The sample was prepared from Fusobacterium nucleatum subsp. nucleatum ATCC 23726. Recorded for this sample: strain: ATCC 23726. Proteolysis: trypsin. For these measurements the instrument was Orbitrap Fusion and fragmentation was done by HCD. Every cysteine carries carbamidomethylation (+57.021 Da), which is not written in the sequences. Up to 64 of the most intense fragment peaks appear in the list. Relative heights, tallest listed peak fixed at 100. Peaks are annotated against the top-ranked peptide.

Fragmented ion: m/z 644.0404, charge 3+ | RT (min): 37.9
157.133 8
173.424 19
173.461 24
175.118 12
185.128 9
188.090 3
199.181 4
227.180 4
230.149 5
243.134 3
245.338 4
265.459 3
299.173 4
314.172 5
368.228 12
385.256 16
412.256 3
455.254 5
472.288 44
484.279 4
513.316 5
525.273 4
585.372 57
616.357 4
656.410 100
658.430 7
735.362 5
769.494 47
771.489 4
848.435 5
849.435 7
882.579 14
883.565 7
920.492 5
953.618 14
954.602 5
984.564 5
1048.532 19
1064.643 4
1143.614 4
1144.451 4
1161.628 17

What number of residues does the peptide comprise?
Peptide length = 18 residues.

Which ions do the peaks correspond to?
157.133 = internal-AL-CO, 175.118 = y1, 185.128 = internal-AL, 230.149 = b2, 243.134 = internal-LE, 314.172 = b3-NH3, 368.228 = y3-NH3, 385.256 = y3, 472.288 = y4, 484.279 = b5-NH3, 585.372 = y5, 656.410 = y6, 735.362 = b7, 769.494 = y7, 882.579 = y8, 953.618 = y9, 1048.532 = b10, 1064.643 = y10-H2O, 1143.614 = b11-H2O, 1161.628 = b11

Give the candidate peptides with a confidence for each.
1. TKTGLSM[+15.9949]LEALIALSPLR [0.99]

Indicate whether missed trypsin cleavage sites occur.
1; cleavage was missed after K2.

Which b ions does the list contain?
b2, b7, b10 and b11.

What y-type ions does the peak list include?
y1, y3, y4, y5, y6, y7, y8 and y9.

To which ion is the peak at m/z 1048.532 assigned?
The annotation at m/z 1048.532 is b10, which stands for the first 10 residues (TKTGLSMLEA), charge 1+.